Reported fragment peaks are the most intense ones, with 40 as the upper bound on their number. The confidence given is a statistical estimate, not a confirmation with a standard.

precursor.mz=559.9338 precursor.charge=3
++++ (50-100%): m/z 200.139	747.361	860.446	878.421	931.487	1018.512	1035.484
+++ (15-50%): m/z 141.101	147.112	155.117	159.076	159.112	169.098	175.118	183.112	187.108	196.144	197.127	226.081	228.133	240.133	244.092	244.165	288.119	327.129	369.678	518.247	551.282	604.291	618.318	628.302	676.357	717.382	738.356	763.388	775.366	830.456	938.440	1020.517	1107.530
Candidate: NINETAPYFHDASAK
Confidence: firm, 99%
Cleavages seen: 7 of 14
Source protein: CcpA protein (ccpA, Q6MPF1)
Organism: Bdellovibrio bacteriovorus
Peak assignments:
- 147.112: y1+
- 200.139: a2+
- 228.133: b2+
- 518.247: y9++
- 604.291: y11++
- 628.302: y6+
- 775.366: y7+
- 938.440: y8+
- 1035.484: y9+

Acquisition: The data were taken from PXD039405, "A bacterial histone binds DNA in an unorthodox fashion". Experimental condition: organism: Bdellovibrio bacteriovorus; material: cells; extract: whole cell extract; method: Q Exactive, HCD, 120 min gradient. Proteins were cut into peptides with trypsin. Frag. method: HCD.